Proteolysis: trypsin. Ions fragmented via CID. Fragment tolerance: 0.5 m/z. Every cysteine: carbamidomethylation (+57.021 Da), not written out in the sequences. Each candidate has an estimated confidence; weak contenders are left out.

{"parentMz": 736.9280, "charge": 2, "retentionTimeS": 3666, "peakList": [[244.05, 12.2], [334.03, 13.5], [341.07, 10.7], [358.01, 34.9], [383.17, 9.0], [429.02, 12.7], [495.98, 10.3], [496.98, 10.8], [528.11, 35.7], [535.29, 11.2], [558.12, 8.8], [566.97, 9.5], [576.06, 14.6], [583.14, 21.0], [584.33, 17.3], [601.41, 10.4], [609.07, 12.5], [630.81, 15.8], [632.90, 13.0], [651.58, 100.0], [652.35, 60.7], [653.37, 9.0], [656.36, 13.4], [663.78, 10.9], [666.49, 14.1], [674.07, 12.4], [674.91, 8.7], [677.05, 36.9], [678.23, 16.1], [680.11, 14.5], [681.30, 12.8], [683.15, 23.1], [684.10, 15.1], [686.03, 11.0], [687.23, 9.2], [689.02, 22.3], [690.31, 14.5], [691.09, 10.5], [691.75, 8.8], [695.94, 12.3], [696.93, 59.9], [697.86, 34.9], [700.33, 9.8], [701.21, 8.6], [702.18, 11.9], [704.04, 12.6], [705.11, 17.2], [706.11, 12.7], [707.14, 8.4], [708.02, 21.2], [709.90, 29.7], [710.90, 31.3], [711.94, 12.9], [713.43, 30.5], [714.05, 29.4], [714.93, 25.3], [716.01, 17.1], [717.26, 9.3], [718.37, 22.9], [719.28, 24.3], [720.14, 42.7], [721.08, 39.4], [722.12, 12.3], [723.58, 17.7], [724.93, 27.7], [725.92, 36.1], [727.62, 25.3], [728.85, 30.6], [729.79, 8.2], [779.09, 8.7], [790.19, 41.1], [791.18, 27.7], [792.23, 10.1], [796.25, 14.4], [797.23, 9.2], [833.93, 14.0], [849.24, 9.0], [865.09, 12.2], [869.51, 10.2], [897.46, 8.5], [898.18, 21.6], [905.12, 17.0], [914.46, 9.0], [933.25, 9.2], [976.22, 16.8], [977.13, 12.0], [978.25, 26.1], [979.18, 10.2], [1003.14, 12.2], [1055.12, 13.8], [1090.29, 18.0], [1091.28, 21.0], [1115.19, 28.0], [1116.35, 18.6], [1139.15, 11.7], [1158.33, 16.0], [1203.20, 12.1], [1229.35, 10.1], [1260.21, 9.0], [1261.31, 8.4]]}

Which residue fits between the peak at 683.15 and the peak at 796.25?
The gap comes to 113.10. The residue that fits is leucine or isoleucine (L/I), residue mass 113.08.

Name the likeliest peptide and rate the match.
LVAVSNVITFANPK (prob. 99%)

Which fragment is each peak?
244.05: y2; 358.01: y3; 383.17: b4; 429.02: y4; 558.12: y5-H2O; 576.06: y5; 630.81: y12²⁺; 677.05: y6; 678.23: y6+i; 683.15: b7; 727.62: precursor-H2O²⁺; 790.19: y7; 796.25: b8; 797.23: b8+i; 1090.29: y10